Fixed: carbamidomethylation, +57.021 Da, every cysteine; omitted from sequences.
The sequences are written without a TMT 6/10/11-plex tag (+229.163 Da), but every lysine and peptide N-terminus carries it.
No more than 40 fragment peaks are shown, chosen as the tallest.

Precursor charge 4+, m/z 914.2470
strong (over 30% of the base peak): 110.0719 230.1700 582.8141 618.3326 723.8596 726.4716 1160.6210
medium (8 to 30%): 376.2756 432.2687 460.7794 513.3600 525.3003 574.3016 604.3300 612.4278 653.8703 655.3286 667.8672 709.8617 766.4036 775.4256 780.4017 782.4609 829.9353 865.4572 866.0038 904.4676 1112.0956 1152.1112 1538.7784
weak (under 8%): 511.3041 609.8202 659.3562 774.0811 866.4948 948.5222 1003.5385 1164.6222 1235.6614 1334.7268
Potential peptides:
#1 IVAVNHGEDAVPPTEKPYFQVEGNNNK, probability 99%
Modified residues: only the fixed ones
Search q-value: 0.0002
Protein: AVL9 cell migration associated (Avl9, A0ABK0LC07)
Location: 280-306
Species: Rattus norvegicus
Precursor neutral mass: 3652.959 Da
Residues whose order the peaks leave open: I1-A3, P13-E15, P17-Q20, G23-N26
Labelled peaks:
582.8141,b9++
618.3326,b10++
1160.6210,y16++
230.1700,intact tag
110.0719,imm H
726.4716,b5
525.3003,b8++
460.7794,b7++
376.2756,y1
782.4609,internal PPTEK
612.4278,b4
775.4256,y5
1112.0956,y15++
574.3016,b9-NH3++
904.4676,y6
1538.7784,y11
667.8672,b11++
1152.1112,y16-NH3++
432.2687,b6++
513.3600,b3
774.0811,y16+++
1334.7268,b11
609.8202,b10-NH3++
659.3562,b11-NH3++
1003.5385,y7
1235.6614,b10
948.5222,y12++
1164.6222,b9

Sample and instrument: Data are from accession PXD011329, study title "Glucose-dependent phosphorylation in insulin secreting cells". Material from Rattus norvegicus was analysed. Sample conditions: strain: INS-1E; material: cell lysate; medium: Krebs-Ringer bicarbonate HEPES buffer; extract: TiO2 phosphopeptide-enriched; multiplexed conditions: high glucose 16.7 mM and low glucose 2.5 mM at 5, 30 and 60 min. Digestion of the proteins employed trypsin. Which instrument? LTQ Orbitrap Elite.